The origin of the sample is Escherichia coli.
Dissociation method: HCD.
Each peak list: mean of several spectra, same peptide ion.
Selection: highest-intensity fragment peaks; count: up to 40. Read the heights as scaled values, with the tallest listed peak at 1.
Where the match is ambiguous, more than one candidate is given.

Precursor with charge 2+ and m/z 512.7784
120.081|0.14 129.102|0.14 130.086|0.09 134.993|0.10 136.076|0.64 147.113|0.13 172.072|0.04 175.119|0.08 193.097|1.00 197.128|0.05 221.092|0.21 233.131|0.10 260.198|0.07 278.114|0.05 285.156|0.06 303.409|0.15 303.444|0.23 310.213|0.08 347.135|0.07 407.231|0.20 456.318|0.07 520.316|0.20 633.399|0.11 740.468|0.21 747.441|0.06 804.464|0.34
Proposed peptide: GYGNLIM[Oxidation]IK
Reliability: very high
Other candidates: n/a
Theoretical neutral mass: 1023.5423 Da; Cleavages seen: 7 of 8; Source protein: Uncharacterized lipoprotein YgeR (ygeR, Q46798); Protein's organism: Escherichia coli; Order not shown by the fragments: G1-Y2
Peaks accounted for: a2 (193.097), imm. Y (136.076), y7 (804.464), y7-CH4SO (740.468), b2 (221.092), y3 (407.231), y4 (520.316), y1-H2O (129.102), y1 (147.113), y5 (633.399), y1-NH3 (130.086), y2 (260.198), y4-CH4SO (456.318), y6 (747.441), internal GNL (285.156), b3 (278.114), internal GN (172.072)